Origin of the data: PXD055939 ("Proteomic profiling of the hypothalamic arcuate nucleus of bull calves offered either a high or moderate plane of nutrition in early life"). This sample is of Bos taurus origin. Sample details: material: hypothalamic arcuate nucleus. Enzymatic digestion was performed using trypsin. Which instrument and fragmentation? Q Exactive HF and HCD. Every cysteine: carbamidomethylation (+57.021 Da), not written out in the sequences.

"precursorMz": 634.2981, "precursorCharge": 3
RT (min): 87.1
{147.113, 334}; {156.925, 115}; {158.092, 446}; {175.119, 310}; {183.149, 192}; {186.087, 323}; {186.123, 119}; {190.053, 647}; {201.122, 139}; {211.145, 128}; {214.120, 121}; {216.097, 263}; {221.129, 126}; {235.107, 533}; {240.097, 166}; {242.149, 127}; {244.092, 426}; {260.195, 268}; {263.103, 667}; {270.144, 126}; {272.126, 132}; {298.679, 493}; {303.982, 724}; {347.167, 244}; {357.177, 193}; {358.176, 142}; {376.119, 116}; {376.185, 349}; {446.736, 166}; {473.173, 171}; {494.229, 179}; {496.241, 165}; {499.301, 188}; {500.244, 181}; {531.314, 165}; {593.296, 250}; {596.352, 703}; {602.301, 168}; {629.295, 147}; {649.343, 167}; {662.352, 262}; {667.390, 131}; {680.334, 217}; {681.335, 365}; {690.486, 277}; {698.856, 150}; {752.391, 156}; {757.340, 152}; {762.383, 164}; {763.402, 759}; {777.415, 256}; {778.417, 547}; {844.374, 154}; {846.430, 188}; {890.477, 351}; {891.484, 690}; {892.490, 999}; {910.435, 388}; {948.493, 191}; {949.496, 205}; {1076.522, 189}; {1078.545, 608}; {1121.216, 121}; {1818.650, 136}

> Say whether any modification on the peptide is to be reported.
Yes, this peptide carries oxidation on M10.

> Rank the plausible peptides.
NATNVEQSFM(+15.99)TMAAEIK
Estimated probability: 0.99

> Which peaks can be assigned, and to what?
147.113 y1, 260.195 y2, 531.314 y5, 662.352 y6, 763.402 y7, 910.435 y8, 186.087 b2, 500.244 b5, 629.295 b6, 757.340 b7, 844.374 b8, 846.430 y8-CH4SO, 158.092 a2

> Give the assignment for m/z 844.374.
m/z 844.374: b8, the first 8 residues (NATNVEQS), charge 1+.

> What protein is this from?
small monomeric GTPase (RAB1A, A0A3Q1N147), residues 173 to 189 (shared; other genes: 1).

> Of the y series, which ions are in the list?
y1, y2, y5, y6, y7 and y8.